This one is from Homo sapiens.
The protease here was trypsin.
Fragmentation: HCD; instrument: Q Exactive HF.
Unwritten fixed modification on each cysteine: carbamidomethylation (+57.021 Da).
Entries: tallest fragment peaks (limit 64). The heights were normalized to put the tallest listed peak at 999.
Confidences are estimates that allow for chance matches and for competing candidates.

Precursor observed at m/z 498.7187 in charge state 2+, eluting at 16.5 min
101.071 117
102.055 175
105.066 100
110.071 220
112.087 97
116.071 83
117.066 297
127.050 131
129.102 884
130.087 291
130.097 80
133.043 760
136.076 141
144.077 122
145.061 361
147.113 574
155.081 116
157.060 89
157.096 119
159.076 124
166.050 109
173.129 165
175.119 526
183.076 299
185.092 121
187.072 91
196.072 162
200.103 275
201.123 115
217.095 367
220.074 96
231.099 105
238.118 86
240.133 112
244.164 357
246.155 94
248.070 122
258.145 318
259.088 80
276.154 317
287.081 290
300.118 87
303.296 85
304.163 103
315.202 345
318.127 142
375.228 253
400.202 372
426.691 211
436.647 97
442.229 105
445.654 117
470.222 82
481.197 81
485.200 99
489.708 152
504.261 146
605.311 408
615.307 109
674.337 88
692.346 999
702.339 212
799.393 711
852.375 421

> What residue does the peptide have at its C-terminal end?
Lysine (K).

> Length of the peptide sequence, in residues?
Peptide length = 9 residues.

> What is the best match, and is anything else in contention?
GSCSTEVEK
Estimated probability: 99%

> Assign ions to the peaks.
692.346 -> y6; 129.102 -> y1-H2O; 133.043 -> immonium C(cam); 147.113 -> y1; 852.375 -> y7; 605.311 -> y5; 145.061 -> b2; 258.145 -> y2-H2O; 276.154 -> y2; 117.066 -> a2; 130.087 -> y1-NH3; 287.081 -> b3-H2O; 375.228 -> y3; 426.691 -> y7++; 102.055 -> immonium E; 489.708 -> p-H2O++; 504.261 -> y4; 318.127 -> int(STE); 127.050 -> b2-H2O; 674.337 -> y6-H2O; 300.118 -> int(STE-H2O)

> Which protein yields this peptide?
V-type proton ATPase subunit G 1 (ATP6V1G1, O75348), residues 67 to 75.

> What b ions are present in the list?
b2.